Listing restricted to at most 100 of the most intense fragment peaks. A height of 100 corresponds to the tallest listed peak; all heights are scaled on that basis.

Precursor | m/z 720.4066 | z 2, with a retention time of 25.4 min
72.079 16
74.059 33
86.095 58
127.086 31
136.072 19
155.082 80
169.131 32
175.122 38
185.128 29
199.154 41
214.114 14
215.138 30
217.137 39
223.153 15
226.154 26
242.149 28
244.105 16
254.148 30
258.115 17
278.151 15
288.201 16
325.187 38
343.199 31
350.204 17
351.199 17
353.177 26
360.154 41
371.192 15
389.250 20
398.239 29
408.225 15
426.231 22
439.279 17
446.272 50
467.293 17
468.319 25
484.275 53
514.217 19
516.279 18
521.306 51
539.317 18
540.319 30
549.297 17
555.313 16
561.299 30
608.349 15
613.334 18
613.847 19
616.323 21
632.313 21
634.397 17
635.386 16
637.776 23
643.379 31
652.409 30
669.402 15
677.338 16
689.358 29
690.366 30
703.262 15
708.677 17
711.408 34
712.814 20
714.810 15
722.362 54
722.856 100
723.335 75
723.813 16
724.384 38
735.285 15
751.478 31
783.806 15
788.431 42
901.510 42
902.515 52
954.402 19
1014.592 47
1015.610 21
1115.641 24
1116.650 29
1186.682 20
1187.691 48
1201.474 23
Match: GPVATILVQDGTLR
How sure: 0.99
Modifications: none | Backbone bonds with an ion: 12 of 13 | Source protein: Translation initiation factor IF-2 (infB, Q88DV7) | Protein positions: 536-549 | Neutral mass: 1438.799 Da
Matched peaks: 175.122 is y1, 288.201 is y2, 389.250 is y3, 446.272 is y4, 561.299 is y5, 689.358 is y6, 788.431 is y7, 901.510 is y8, 1014.592 is y9, 1115.641 is y10, 1186.682 is y11, 643.379 is y12^2, 155.082 is b2, 254.148 is b3, 325.187 is b4, 426.231 is b5, 539.317 is b6, 652.409 is b7, 751.478 is b8, 408.225 is b5-18, 521.306 is b6-18, 634.397 is b7-18, 127.086 is a2, 226.154 is a3, 398.239 is a5, 711.408 is p-18^2, 72.079 is imm(V), 74.059 is imm(T), 86.095 is imm(L/I), 1116.650 is y10 M+1

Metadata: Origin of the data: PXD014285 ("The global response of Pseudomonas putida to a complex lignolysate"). Species: Pseudomonas putida KT2440. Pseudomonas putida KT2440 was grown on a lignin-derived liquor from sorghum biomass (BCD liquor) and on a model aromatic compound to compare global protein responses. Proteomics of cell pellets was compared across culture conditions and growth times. Conditions of this sample: strain: KT2440; material: cell pellet; time: 10 hours. Digestion of the proteins employed trypsin. Acquisition instrument: 6550 iFunnel Q-TOF LC/MS.